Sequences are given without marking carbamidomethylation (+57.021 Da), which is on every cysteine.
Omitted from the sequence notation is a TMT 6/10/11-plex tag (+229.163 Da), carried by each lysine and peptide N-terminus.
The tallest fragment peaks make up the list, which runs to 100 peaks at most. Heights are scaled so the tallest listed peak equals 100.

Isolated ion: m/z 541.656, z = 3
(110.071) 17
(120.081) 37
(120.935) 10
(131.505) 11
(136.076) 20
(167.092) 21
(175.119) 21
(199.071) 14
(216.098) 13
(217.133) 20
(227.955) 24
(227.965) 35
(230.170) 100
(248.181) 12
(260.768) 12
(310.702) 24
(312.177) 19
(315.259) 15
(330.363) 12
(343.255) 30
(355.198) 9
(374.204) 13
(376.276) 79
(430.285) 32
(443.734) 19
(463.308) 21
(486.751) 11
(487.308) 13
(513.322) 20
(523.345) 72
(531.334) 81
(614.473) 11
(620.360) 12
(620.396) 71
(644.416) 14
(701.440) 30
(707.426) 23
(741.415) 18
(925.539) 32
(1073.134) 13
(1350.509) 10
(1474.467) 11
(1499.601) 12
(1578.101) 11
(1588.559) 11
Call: LSTIGSQSPFK, probability 99%
Matched intensity: 57%
Cleavages seen: 9 of 10
Taxon: Drosophila melanogaster
Neutral mass: 1621.946 Da
Residues whose order the peaks leave open: S6-Q7
Matched peaks:
F immonium: 120.081
int(SQ): 216.098
cleaved tag: 230.170
y3^2: 310.702
a1: 315.259
b1: 343.255
y1: 376.276
b2: 430.285
b3-18: 513.322
y2: 523.345
b3: 531.334
y3: 620.396
b4: 644.416
b5: 701.440
y4: 707.426

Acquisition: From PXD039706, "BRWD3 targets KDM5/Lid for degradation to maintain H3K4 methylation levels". The material is from Drosophila melanogaster. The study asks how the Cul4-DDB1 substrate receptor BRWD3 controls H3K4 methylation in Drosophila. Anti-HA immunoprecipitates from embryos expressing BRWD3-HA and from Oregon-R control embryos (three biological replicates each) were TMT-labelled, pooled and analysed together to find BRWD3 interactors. Recorded for this sample: material: embryos; time: 18-24 h after egg laying; extract: anti-HA immunoprecipitation; mixed conditions: BRWD3-HA IP and Oregon-R control IP, 3 replicates each. The enzyme used for digestion was trypsin. MS instrument: Orbitrap Fusion | fragmentation: HCD.